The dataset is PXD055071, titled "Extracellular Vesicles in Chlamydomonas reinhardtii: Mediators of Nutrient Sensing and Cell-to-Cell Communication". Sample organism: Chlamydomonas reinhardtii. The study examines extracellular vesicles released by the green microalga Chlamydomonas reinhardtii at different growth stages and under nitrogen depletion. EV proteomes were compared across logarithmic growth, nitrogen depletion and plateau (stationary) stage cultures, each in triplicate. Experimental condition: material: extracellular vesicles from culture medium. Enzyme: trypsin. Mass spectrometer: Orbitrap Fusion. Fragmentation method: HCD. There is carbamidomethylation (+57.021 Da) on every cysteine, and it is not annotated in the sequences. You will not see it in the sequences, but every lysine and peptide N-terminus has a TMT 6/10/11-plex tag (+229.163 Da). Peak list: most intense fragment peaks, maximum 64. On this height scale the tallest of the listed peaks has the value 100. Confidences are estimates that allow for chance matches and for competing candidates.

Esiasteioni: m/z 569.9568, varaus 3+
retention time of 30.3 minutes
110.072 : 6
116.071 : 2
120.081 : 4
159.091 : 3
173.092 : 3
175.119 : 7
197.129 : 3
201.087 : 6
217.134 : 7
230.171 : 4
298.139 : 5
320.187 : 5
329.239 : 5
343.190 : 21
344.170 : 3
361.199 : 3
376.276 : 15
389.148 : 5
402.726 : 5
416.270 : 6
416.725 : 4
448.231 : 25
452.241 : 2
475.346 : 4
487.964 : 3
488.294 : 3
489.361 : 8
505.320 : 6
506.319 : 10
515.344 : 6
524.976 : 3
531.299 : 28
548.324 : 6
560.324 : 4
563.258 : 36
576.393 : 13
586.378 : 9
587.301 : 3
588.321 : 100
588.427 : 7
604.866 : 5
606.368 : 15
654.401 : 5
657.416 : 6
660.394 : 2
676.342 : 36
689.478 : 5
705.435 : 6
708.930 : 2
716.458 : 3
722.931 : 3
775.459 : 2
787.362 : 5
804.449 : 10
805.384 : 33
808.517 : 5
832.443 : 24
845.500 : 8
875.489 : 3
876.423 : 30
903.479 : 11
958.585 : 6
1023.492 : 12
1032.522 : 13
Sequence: VSN(+0.98)GPFAEIDSWR (0.99)
Modified residues: deamidation on N3
Precursor error: +1.1 ppm
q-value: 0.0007
Protein's organism: Chlamydomonas reinhardtii
Precursor neutral mass: 1706.849 Da
Residues the ladder does not order: none
Fragment assignments: 588.321: b4 | 563.258: y4 | 676.342: y5 | 805.384: y6 | 876.423: y7 | 531.299: b3 | 448.231: y3 | 832.443: b6 | 343.190: y2-H2O | 1032.522: b8 | 1023.492: y8 | 903.479: b7 | 804.449: a6 | 175.119: y1 | 201.087: internal AE | 416.270: b2 | 329.239: b1 | 389.148: internal DSW | 560.324: a4 | 230.171: intact tag | 120.081: immonium F | 173.092: internal AE-CO | 159.091: immonium W | 875.489: a7 | 361.199: y2 | 344.170: y2-NH3